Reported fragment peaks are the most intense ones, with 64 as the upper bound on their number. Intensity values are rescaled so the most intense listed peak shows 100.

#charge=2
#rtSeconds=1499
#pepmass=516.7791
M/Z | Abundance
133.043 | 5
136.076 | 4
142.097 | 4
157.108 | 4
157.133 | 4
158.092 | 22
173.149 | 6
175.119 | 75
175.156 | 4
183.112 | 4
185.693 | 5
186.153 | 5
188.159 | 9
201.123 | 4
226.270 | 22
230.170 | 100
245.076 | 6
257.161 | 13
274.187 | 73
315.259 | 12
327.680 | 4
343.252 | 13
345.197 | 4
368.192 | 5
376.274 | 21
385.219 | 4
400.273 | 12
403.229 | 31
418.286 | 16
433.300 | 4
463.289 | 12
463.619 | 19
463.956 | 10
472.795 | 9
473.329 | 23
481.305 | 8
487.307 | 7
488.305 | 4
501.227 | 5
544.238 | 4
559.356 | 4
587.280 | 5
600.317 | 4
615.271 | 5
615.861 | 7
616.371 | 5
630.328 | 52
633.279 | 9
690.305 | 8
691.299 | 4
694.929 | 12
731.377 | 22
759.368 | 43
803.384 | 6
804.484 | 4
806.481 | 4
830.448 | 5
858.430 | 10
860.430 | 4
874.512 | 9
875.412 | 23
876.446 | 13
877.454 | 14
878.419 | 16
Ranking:
* [TMT6plex]-LGDDEVR: 0.98
Mods: a TMT 6/10/11-plex tag on the N-terminus
Chemical formula: C40[13C]4H74N11[15N]O16
Share of listed intensity explained: 60%
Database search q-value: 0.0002
From protein: Caprin-1 (CAPRIN1, Q14444)
Measured neutral mass: 1031.544 Da
Order not shown by the fragments: none
Peaks accounted for: 157.11 y1-H2O | 158.09 y1-NH3 | 175.12 y1 | 230.17 intact tag | 245.08 internal-DE | 257.16 y2-NH3 | 274.19 y2 | 315.26 a1 | 343.25 b1 | 385.22 y3-H2O | 400.27 b2 | 403.23 y3 | 487.31 a3 | 501.23 y4-NH3 | 615.27 y5-H2O | 630.33 b4 | 633.28 y5 | 690.31 y6 | 731.38 a5 | 759.37 b5 | 830.45 a6 | 858.43 b6

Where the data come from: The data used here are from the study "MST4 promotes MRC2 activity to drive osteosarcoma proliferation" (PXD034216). Sample from Homo sapiens. Sample conditions: strain: SaOS-2; material: osteosarcoma cells; tmt mix: MST4 overexpression and empty vector control, three replicates each. The protease used was trypsin. Mass spectrometer: Orbitrap Fusion. Fragmentation method: HCD.